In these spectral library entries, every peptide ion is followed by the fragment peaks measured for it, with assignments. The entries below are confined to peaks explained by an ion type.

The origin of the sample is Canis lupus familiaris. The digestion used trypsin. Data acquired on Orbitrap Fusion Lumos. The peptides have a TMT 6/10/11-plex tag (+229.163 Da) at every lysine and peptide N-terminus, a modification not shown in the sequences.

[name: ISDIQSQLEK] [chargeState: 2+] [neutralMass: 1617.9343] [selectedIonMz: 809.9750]
mz = 230.1703; ab = 999; ann = whole tag
mz = 315.2599; ab = 229; ann = a(1)
mz = 343.2543; ab = 276; ann = b(1)
mz = 376.2763; ab = 471; ann = y(1)
mz = 505.3183; ab = 188; ann = y(2)
mz = 545.3140; ab = 686; ann = b(3)
mz = 618.4031; ab = 167; ann = y(3)
mz = 786.4556; ab = 60; ann = b(5)
mz = 833.4938; ab = 91; ann = y(5)
mz = 961.5510; ab = 76; ann = y(6)
mz = 1001.5437; ab = 68; ann = b(7)
mz = 1074.6350; ab = 66; ann = y(7)
Conf.: firm

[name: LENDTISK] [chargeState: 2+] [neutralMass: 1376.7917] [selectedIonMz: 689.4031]
mz = 230.1690; ab = 999; ann = whole tag
mz = 315.2574; ab = 219; ann = a(1)
mz = 343.2531; ab = 242; ann = b(1)
mz = 376.2747; ab = 307; ann = y(1)
mz = 444.3007; ab = 88; ann = a(2)
mz = 463.3061; ab = 271; ann = y(2)
mz = 472.2949; ab = 193; ann = b(2)
mz = 576.3925; ab = 122; ann = y(3)
mz = 586.3386; ab = 55; ann = b(3)
mz = 677.4360; ab = 294; ann = y(4)
mz = 701.3635; ab = 301; ann = b(4)
mz = 802.4119; ab = 193; ann = b(5)
mz = 887.4984; ab = 67; ann = a(6)
mz = 906.5071; ab = 166; ann = y(6)
mz = 915.4982; ab = 137; ann = b(6)
mz = 1017.5476; ab = 55; ann = y(7)-H2O
mz = 1035.5515; ab = 109; ann = y(7)
Conf.: firm

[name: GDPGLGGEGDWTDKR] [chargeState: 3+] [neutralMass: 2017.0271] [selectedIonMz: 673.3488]
mz = 155.0813; ab = 44; ann = int(PG)
mz = 159.0912; ab = 103; ann = imm. W
mz = 175.1186; ab = 105; ann = y(1)
mz = 230.1698; ab = 312; ann = whole tag
mz = 244.0925; ab = 24; ann = int(GGE)
mz = 268.1651; ab = 24; ann = int(PGL)
mz = 287.1915; ab = 52; ann = b(1)
mz = 402.2186; ab = 885; ann = b(2)
mz = 499.2710; ab = 32; ann = b(3)
mz = 511.2516; ab = 46; ann = int(PGLGGE)
mz = 515.3494; ab = 69; ann = y(2)-NH3
mz = 532.3762; ab = 999; ann = y(2)
mz = 556.2921; ab = 185; ann = b(4)
mz = 630.3774; ab = 47; ann = y(3)-NH3
mz = 641.3778; ab = 80; ann = a(5)
mz = 667.3474; ab = 29; ann = p-H2O³⁺
mz = 669.3772; ab = 92; ann = b(5)
mz = 675.3361; ab = 51; ann = y(10)²⁺
mz = 726.3990; ab = 58; ann = b(6)
mz = 731.4255; ab = 84; ann = y(4)-NH3
mz = 731.8809; ab = 28; ann = y(11)²⁺
mz = 748.4529; ab = 30; ann = y(4)
mz = 760.3903; ab = 59; ann = y(12)²⁺
mz = 783.4194; ab = 63; ann = b(7)
mz = 884.4728; ab = 30; ann = a(8)
mz = 912.4611; ab = 40; ann = b(8)
mz = 916.5156; ab = 29; ann = y(5)-H2O
mz = 917.5015; ab = 23; ann = y(5)-NH3
mz = 934.5312; ab = 524; ann = y(5)
mz = 969.4814; ab = 23; ann = b(9)
mz = 1084.5122; ab = 239; ann = b(10)
mz = 1106.5780; ab = 129; ann = y(7)
mz = 1292.6442; ab = 34; ann = y(9)
mz = 1349.6666; ab = 65; ann = y(10)
mz = 1486.6666; ab = 107; ann = b(13)
mz = 1598.8168; ab = 72; ann = y(13)-H2O
mz = 1616.8241; ab = 627; ann = y(13)
Conf.: firm

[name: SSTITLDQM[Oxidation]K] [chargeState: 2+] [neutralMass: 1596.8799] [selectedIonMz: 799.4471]
mz = 230.1699; ab = 329; ann = whole tag
mz = 317.2018; ab = 68; ann = b(1)
mz = 376.2764; ab = 71; ann = y(1)
mz = 404.2371; ab = 51; ann = b(2)
mz = 459.3159; ab = 46; ann = y(2)-CH4SO
mz = 505.2820; ab = 58; ann = b(3)
mz = 587.3721; ab = 124; ann = y(3)-CH4SO
mz = 719.4133; ab = 90; ann = b(5)
mz = 767.4492; ab = 999; ann = p-CH4SO²⁺
mz = 947.5251; ab = 198; ann = b(7)
Conf.: firm